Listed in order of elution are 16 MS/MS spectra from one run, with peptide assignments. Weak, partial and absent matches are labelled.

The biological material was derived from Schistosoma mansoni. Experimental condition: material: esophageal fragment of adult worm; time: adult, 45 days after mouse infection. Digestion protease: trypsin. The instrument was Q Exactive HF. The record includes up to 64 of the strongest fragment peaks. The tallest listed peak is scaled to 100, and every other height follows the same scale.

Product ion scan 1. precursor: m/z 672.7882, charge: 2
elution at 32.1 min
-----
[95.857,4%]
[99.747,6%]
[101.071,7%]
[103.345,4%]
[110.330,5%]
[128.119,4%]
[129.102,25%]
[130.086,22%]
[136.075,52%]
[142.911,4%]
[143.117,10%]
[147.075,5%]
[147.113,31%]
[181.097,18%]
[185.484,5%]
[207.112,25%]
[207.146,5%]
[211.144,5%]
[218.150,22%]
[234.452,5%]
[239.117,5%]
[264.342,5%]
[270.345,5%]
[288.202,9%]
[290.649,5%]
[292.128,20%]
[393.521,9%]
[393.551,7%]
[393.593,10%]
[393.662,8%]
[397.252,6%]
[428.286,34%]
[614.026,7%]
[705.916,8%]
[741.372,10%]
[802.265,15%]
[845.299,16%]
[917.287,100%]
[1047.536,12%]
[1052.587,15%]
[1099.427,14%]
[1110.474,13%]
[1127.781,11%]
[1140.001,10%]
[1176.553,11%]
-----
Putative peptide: AYSNDNDDPLAK, carrying a sodium ion in place of a proton (+21.982 Da) at an undetermined site, probability 40%
Fragment ions:
y1-H2O	129.102
y1-NH3	130.086
Y immonium	136.075
y1	147.113
a2	207.112
PL internal	211.144
y2	218.150
y4	428.286
b7	802.265
b8	917.287
y10	1110.474

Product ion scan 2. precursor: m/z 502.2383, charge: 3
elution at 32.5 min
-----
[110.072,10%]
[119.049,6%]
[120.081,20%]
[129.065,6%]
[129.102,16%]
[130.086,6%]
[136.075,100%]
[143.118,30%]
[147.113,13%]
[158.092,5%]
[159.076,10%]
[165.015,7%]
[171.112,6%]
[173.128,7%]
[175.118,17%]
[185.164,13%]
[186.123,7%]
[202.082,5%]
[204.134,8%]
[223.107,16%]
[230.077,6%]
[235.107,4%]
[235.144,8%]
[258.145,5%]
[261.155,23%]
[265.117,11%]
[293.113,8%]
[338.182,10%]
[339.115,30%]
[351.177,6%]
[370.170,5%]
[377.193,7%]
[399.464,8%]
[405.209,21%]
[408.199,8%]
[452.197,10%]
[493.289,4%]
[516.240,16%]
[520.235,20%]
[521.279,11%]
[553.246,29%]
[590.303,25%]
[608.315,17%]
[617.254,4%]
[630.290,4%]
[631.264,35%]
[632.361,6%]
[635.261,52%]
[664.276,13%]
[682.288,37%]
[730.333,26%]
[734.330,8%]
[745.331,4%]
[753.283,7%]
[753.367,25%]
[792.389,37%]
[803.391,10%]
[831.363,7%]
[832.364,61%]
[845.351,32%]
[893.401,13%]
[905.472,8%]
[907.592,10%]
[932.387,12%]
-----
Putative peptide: [+57.0215]-GVHGLSYVDDGSGGK, probability 50%; alternatively GVH[+57.0215]GLSYVDDGSGGK, probability 25%
Fragment ions (top candidate):
H immonium	110.072
y1-H2O	129.102
y1-NH3	130.086
Y immonium	136.075
y1	147.113
a2	186.123
GSG internal	202.082
y2	204.134
GLS internal	258.145
y3	261.155
b3	351.177
y5	405.209
b4	408.199
a5	493.289
y6	520.235
b5	521.279
b6-H2O	590.303
b6	608.315
y7-H2O	617.254
y7	635.261
y8	734.330
b7-H2O	753.367

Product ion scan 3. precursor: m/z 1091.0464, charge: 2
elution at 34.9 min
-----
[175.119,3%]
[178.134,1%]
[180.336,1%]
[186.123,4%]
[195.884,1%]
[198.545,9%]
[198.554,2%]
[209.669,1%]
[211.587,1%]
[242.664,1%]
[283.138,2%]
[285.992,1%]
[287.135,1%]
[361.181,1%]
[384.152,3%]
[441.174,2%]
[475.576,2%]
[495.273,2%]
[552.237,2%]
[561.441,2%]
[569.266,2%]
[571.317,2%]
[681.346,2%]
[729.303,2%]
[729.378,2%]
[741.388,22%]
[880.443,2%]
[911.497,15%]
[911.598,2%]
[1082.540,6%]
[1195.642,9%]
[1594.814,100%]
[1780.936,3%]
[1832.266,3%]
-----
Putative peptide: QGTDGKP[+15.9949]GTQGQVGLP[+15.9949]GPIGER, probability 40%
Fragment ions:
y1	175.119
GK internal	186.123
b3	287.135
y3	361.181
b4-H2O	384.152
b5-H2O	441.174
b6-H2O	569.266
y5	571.317
y7	741.388
y9	911.497
parent-NH3++	1082.540
y12	1195.642
y16	1594.814

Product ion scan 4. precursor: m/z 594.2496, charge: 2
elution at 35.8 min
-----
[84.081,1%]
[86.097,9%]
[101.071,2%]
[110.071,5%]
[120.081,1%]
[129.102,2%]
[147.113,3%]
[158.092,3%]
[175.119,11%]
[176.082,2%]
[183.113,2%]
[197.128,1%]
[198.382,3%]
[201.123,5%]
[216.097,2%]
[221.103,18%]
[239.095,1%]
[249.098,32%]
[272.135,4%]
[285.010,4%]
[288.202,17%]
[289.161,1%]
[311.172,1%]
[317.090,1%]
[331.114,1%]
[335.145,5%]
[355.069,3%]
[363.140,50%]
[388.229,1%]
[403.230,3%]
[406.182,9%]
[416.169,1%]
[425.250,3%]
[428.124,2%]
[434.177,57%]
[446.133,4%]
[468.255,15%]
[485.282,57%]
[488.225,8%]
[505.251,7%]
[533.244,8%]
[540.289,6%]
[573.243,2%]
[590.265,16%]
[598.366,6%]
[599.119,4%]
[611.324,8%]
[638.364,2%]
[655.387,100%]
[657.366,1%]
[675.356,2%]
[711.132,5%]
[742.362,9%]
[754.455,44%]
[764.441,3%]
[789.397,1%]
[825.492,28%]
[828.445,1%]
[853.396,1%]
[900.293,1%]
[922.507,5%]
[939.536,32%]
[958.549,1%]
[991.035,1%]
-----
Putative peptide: C[+57.0215]SSQ[-17.0265]MAHDLR, probability 40%
Fragment ions:
L/I immonium	86.097
H immonium	110.071
y1-NH3	158.092
y1	175.119
y2	288.202
b3-H2O	317.090
y3	403.230
b4-H2O	428.124
b4	446.133
y4	540.289
y5	611.324
y6	742.362
y7	853.396
b8	900.293

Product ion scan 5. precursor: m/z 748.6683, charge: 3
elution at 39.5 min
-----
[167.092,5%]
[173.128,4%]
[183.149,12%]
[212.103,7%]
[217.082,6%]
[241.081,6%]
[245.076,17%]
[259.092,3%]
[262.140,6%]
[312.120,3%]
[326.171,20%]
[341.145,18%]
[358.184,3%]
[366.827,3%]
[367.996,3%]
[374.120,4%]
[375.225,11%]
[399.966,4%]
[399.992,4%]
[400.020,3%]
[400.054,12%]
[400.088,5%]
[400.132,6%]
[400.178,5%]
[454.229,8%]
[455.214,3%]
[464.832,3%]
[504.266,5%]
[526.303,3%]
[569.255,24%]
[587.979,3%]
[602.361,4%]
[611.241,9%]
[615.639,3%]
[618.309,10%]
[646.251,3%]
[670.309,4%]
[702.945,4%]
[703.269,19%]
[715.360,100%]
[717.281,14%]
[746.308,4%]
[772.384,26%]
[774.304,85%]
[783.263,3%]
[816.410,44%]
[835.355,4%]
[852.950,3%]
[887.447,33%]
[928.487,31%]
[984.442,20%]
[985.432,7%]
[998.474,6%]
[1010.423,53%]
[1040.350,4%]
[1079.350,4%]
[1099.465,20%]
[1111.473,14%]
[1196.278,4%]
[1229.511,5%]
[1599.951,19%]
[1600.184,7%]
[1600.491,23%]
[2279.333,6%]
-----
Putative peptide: [+57.0215]-YTEHDAPIDEEATPNELDK, probability 55%; alternatively YTEH[+57.0215]DAPIDEEATPNELDK, probability 15%
Fragment ions (top candidate):
PN internal	212.103
DE-CO internal	217.082
EE-H2O internal	241.081
DE internal	245.076
EE internal	259.092
y2	262.140
PID internal	326.171
PNE internal	341.145
y6++	358.184
DEE internal	374.120
y3	375.225
PNEL internal	454.229
PIDE internal	455.214
y4	504.266
PNELD internal	569.255
y5	618.309
b5	703.269
y6	715.360
a6	746.308
b6	774.304
y7	816.410
y8	887.447
b8	984.442
y9-H2O	998.474
b9	1099.465

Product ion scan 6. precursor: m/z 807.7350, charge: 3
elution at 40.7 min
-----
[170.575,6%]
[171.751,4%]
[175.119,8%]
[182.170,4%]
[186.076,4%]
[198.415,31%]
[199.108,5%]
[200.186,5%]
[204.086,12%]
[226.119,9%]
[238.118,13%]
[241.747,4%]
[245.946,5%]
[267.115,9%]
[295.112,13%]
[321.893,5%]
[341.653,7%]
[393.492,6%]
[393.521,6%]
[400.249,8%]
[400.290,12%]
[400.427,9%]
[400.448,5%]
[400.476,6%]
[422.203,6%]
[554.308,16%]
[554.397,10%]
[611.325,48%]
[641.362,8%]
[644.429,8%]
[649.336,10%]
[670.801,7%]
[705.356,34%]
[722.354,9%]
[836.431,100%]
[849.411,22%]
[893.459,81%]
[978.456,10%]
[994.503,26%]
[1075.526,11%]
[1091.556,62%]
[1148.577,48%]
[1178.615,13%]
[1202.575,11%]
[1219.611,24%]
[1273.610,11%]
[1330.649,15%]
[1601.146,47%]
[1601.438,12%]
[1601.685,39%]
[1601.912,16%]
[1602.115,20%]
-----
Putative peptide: GPP[+15.9949]GPP[+15.9949]GLSGPQGAAGPTGPQGPQGPR, probability 35%
Fragment ions:
y1	175.119
PT internal	199.108
PQ internal	226.119
b5	422.203
y5	554.308
y6	611.325
b8	705.356
y7-NH3	722.354
y8	836.431
b10	849.411
y9	893.459
y10	994.503
y11	1091.556
y12	1148.577
b14	1202.575
y13	1219.611
b15	1273.610
b16	1330.649

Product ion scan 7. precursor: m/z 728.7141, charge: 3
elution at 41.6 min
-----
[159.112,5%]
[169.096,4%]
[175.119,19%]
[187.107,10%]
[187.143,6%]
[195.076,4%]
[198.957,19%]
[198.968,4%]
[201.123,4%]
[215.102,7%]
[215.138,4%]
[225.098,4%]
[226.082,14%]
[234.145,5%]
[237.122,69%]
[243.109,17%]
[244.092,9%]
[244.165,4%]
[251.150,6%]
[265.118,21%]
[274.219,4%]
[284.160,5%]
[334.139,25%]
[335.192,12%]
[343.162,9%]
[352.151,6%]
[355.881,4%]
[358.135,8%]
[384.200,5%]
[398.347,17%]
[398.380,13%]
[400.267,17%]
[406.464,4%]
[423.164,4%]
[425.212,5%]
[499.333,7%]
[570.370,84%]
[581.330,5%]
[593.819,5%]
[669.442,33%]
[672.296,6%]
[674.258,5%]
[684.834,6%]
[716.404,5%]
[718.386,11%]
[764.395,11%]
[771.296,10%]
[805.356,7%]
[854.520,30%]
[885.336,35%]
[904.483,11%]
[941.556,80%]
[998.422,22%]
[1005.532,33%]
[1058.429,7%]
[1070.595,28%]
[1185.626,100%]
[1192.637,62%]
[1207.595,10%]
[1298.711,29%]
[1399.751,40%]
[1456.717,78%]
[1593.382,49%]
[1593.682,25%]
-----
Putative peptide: VDQNQSLTLN[+0.9840]ESGQVAVRPK, probability 99%
Molecular formula: C91H154N28O34
Fragment ions:
a2	187.107
LT-CO internal	187.143
SL internal	201.123
b2	215.102
LT internal	215.138
QN internal	243.109
DQ internal	244.092
y2	244.165
b3	343.162
DQN internal	358.135
y3	400.267
y4	499.333
y5	570.370
y6	669.442
b6	672.296
y8	854.520
y9	941.556
y10	1070.595
y11	1185.626
y12	1298.711
y13	1399.751

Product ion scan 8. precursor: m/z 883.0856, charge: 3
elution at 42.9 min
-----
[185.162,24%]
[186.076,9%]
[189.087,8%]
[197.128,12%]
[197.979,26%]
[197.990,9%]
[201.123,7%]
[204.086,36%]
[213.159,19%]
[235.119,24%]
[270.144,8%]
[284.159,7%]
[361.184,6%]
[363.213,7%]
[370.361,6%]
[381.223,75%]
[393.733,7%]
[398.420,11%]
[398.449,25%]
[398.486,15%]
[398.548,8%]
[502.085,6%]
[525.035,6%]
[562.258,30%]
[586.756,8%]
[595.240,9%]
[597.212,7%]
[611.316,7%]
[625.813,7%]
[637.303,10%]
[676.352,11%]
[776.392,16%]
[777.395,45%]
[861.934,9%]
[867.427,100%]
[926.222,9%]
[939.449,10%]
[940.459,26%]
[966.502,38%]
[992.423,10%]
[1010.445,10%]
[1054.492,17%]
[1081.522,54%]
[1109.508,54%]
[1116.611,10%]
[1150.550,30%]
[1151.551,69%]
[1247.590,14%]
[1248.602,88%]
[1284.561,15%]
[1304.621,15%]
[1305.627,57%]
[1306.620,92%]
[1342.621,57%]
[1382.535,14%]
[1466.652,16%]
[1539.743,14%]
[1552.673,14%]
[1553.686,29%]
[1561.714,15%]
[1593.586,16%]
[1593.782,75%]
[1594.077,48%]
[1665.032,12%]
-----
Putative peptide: STVDQQIDTVPVSSSDVGAQTEPHK plus a sodium ion in place of a proton (+21.982 Da), site not determined, probability 40%
Fragment ions:
b2	189.087
b3-H2O	270.144
PVS internal	284.159
y6-H2O++	361.184
y3-H2O	363.213
y3	381.223
y5	611.316
y8	867.427
y9	966.502
b9-H2O	992.423
b9	1010.445
y10	1081.522
b10	1109.508
y11-H2O	1150.550
b12	1305.627
y13	1342.621

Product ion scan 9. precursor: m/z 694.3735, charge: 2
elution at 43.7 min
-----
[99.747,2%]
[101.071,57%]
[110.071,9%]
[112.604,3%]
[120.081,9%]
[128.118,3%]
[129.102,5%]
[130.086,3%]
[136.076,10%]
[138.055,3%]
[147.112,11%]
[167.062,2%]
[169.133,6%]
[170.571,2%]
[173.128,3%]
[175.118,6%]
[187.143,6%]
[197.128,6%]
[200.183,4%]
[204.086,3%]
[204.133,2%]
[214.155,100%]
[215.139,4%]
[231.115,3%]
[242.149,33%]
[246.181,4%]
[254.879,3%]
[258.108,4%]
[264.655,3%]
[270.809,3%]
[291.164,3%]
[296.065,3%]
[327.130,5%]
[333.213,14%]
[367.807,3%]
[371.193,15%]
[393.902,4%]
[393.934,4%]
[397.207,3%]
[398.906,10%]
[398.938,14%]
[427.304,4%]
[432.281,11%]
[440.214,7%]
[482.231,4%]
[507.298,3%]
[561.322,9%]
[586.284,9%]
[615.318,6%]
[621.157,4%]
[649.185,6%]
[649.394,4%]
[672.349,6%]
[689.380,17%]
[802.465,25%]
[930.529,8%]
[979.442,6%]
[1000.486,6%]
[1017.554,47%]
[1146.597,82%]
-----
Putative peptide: [+57.0215]-ALESQLQEVSVK, probability 65%
Fragment ions:
a1	101.071
y1-H2O	129.102
y1-NH3	130.086
y1	147.112
a2	214.155
b2	242.149
y2	246.181
QE internal	258.108
y3	333.213
b3	371.193
y4	432.281
b4-H2O	440.214
y5	561.322
b5	586.284
y6-NH3	672.349
y6	689.380
y7	802.465
y8	930.529
y9	1017.554
y10	1146.597

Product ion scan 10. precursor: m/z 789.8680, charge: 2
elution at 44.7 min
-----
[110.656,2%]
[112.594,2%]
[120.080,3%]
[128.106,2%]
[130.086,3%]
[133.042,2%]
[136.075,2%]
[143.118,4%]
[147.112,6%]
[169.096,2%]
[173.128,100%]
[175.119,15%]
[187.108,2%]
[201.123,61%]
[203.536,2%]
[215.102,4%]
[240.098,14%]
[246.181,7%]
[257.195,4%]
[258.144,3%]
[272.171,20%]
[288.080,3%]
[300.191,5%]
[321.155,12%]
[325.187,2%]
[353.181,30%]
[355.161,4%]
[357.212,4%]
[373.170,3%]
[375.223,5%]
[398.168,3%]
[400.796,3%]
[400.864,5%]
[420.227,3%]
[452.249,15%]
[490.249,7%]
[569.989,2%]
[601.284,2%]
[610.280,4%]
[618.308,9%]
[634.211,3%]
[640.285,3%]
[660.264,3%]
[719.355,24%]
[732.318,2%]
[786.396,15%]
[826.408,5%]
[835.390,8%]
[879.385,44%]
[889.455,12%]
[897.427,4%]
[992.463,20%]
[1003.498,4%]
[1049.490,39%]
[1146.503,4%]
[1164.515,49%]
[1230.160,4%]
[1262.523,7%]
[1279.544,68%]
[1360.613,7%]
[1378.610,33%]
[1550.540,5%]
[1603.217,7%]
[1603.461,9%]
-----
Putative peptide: SIVDN[+0.9840]GLC[+57.0215]TQDEVK, probability 99%
Molecular formula: C64H107N17O27S
Fragment ions:
y1-NH3	130.086
C(cam) immonium	133.042
y1	147.112
a2	173.128
VD-CO internal	187.108
b2	201.123
VD internal	215.102
y2	246.181
DN[+0.9840]G internal	288.080
b3	300.191
y3-H2O	357.212
y3	375.223
y4	490.249
y5-NH3	601.284
y5	618.308
y6	719.355
y7	879.385
y8	992.463
y9	1049.490
y10-H2O	1146.503
y10	1164.515
y11-NH3	1262.523
y11	1279.544
y12-H2O	1360.613
y12	1378.610

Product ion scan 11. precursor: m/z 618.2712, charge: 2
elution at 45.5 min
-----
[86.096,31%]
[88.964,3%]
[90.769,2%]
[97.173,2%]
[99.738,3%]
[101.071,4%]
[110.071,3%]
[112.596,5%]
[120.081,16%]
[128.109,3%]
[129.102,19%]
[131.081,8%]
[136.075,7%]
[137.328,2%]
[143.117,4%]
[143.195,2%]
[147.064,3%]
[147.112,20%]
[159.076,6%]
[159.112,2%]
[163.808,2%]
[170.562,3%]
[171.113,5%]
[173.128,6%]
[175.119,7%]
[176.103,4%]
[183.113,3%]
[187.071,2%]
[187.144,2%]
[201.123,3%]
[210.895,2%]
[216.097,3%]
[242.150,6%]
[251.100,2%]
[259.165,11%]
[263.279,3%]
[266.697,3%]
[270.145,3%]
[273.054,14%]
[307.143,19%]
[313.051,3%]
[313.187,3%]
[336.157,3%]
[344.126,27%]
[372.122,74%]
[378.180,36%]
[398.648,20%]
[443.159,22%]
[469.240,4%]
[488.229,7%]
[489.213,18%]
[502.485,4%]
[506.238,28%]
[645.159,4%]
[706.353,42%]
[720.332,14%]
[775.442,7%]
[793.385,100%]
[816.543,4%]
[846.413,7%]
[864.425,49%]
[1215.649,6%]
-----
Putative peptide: C[+39.9949]EVASSIQAC[+57.0215]K, probability 75%
Fragment ions:
L/I immonium	86.096
Q immonium	101.071
y1-H2O	129.102
AS-CO internal	131.081
VA-CO internal	143.117
y1	147.112
AS internal	159.076
VA internal	171.113
SI-CO internal	173.128
SI-H2O internal	183.113
SI internal	201.123
IQ internal	242.150
b2	273.054
y2	307.143
IQA internal	313.187
a3	344.126
b3	372.122
y3	378.180
b4	443.159
y4-H2O	488.229
y4-NH3	489.213
y4	506.238
y6	706.353
y7	793.385
y8-H2O	846.413
y8	864.425

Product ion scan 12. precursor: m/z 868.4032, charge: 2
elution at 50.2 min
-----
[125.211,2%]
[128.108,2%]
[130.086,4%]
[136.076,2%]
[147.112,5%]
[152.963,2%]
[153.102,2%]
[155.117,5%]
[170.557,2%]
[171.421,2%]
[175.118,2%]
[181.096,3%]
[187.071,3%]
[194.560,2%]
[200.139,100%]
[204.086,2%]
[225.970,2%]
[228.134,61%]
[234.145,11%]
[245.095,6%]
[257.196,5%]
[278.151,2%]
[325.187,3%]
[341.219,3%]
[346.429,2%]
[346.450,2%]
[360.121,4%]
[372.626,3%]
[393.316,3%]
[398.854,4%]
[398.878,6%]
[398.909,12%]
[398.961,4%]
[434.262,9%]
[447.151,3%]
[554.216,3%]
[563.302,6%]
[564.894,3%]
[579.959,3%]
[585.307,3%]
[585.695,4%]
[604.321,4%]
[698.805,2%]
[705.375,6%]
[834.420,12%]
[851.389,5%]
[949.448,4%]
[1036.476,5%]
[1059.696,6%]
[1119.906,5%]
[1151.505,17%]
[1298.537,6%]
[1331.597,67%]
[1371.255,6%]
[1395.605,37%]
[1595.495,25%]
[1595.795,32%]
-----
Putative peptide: [+57.0215]-GILPM[+15.9949]DSDEAAESLSK, probability 70%
Fragment ions:
y1-NH3	130.086
y1	147.112
a2	200.139
b2	228.134
y2	234.145
PM[+15.9949] internal	245.095
b3	341.219
PM[+15.9949]D internal	360.121
y4	434.262
PM[+15.9949]DS internal	447.151
y5	563.302
b5	585.307
y7	705.375
y8	834.420
y9	949.448
y10	1036.476
y11	1151.505
y12	1298.537
y13-CH4SO	1331.597
y13	1395.605

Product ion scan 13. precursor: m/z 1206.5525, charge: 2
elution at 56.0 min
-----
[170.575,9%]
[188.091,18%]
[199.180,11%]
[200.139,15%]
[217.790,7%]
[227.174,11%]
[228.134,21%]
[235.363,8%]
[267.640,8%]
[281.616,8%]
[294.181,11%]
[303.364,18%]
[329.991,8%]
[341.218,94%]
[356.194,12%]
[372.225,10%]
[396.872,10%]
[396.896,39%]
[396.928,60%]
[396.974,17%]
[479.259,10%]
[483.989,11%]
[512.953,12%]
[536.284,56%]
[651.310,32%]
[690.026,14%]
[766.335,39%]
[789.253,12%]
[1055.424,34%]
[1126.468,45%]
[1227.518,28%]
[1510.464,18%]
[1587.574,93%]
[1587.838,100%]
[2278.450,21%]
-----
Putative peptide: IINLQNDC[+57.0215]TLTASSDN[+0.9840]DGANFK, probability 90%
Molecular formula: C99H158N28O40S
Fragment ions:
a2	199.180
IN-CO internal	200.139
b2	227.174
IN internal	228.134
y2	294.181
b3	341.218
NLQ internal	356.194
y4	479.259
y5	536.284
y6	651.310
y7	766.335
y10	1055.424
y11	1126.468
y12	1227.518

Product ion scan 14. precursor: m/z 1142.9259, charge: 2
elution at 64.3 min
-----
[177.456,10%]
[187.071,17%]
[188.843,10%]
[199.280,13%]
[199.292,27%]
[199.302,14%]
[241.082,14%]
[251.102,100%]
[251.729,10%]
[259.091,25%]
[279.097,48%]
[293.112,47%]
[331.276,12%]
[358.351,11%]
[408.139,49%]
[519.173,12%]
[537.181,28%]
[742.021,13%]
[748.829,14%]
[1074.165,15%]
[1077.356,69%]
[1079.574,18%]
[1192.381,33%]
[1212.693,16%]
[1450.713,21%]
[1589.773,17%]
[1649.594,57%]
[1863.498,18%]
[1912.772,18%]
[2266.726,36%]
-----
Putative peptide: DYEEVGVDSVDGEGEGEGEEY + a sodium ion in place of a proton (+21.982 Da) (site open), probability 40%
Fragment ions:
GE internal	187.071
EE-H2O internal	241.082
a2	251.102
EE internal	259.091
b2	279.097
y2-H2O	293.112
b3	408.139
y4	519.173
b4	537.181
y10	1077.356
y11	1192.381
y16	1649.594

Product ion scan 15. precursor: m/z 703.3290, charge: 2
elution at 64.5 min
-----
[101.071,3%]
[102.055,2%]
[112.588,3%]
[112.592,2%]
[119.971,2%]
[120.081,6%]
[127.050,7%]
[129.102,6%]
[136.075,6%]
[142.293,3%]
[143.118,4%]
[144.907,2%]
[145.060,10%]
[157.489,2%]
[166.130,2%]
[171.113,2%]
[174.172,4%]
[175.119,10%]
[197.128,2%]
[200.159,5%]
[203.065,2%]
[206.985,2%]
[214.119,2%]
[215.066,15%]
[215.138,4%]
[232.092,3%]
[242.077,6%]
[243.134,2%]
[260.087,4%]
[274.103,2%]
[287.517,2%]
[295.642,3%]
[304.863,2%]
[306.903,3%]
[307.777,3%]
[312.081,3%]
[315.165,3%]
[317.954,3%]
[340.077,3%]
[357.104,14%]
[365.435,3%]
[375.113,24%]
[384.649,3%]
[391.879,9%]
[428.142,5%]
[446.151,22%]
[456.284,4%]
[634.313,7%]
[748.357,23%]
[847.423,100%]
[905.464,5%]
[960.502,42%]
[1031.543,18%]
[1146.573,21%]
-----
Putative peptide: [+57.0215]-DSDAIVNWC[+57.0215]LR, probability 65%
Fragment ions:
a1	145.060
y1	175.119
SD internal	203.065
VN internal	214.119
a2	232.092
b2-H2O	242.077
b2	260.087
SDA internal	274.103
b3-H2O	357.104
b3	375.113
b4-H2O	428.142
b4	446.151
y4	634.313
y5	748.357
y6	847.423
y7	960.502
y8	1031.543
y9	1146.573

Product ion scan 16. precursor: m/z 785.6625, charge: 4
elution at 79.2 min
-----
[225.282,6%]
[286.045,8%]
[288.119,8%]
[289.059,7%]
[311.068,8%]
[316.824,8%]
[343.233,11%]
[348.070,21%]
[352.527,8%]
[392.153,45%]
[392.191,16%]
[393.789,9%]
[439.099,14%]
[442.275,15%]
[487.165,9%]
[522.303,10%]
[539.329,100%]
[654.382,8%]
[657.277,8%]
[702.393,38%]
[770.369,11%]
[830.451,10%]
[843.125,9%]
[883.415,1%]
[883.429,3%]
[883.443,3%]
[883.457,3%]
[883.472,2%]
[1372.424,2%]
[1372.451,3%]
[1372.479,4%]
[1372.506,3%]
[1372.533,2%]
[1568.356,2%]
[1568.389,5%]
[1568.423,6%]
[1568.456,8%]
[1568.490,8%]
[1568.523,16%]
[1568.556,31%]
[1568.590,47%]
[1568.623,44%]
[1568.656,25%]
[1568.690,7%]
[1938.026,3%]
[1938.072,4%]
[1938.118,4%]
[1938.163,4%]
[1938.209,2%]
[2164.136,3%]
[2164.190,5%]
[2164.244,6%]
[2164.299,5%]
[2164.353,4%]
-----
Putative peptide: N[+0.9840]GDAANILLVPNKPLC[+57.0215]LETFQQYPPLGR, probability 65%; alternatively NGDAAN[+0.9840]ILLVPNKPLC[+57.0215]LETFQQYPPLGR, probability 15%
Fragment ions (top candidate):
y4	442.275
y5-NH3	522.303
y5	539.329
b7	657.277
y6	702.393
b8	770.369
y7	830.451
b9	883.457
b20-H2O	2164.136